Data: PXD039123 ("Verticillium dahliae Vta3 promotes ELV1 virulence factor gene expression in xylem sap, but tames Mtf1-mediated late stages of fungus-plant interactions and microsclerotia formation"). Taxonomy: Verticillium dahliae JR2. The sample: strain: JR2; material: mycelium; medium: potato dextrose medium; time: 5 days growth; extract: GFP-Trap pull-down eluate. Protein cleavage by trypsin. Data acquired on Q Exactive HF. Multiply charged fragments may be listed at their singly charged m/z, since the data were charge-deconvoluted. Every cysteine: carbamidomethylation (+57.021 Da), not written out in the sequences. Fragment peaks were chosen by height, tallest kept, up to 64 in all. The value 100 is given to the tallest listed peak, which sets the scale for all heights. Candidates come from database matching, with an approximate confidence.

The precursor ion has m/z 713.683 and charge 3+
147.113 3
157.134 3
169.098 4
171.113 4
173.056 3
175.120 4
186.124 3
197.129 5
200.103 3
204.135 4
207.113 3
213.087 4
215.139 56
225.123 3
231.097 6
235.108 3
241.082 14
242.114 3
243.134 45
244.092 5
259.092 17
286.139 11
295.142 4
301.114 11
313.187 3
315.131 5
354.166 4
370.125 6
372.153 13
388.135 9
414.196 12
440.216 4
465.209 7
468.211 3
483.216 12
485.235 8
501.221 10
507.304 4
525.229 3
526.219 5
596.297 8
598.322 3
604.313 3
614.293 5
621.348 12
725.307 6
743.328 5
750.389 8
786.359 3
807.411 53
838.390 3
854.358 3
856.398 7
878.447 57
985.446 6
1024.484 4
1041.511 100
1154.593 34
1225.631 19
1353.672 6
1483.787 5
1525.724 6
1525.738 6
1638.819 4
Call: not identified
Neutral mass: 2138.027 Da